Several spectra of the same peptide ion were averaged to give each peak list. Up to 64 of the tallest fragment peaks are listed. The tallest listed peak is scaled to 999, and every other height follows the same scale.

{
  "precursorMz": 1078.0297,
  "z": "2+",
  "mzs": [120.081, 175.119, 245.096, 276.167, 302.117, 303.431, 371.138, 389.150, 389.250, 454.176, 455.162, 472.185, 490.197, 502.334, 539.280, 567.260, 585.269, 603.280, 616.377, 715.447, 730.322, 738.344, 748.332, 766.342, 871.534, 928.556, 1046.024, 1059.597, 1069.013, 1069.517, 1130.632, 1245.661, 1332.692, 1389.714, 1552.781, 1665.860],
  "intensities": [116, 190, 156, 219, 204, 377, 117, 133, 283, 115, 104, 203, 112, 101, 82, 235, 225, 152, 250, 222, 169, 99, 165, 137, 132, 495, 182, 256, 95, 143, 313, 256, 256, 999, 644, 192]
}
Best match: GPM(+15.99)STLYGSDAMGGVVNIITR
Reliability: confident
Mods: oxidation on M3 | Molecular formula: C91H151N25O31S2 | Calculated monoisotopic mass: 2154.0449 Da | Order not shown by the fragments: G1-M3, G14-V15
Ions assigned:
- y1+, 175.119
- PM(+15.99) internal, 245.096
- y2+, 276.167
- b3+, 302.117
- b4-H2O+, 371.138
- b4+, 389.150
- y3+, 389.250
- b5-H2O+, 472.185
- b5+, 490.197
- y4+, 502.334
- b6-CH4SO+, 539.280
- b6-H2O+, 585.269
- b6+, 603.280
- y5+, 616.377
- y6+, 715.447
- a7+, 738.344
- b7-H2O+, 748.332
- b7+, 766.342
- y8+, 871.534
- y9+, 928.556
- p-CH4SO++, 1046.024
- y10+, 1059.597
- p-NH3++, 1069.517
- y11+, 1130.632
- y12+, 1245.661
- y13+, 1332.692
- y14+, 1389.714
- y15+, 1552.781
- y16+, 1665.860

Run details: The sample was taken from Escherichia coli. The peptide ions were fragmented by HCD.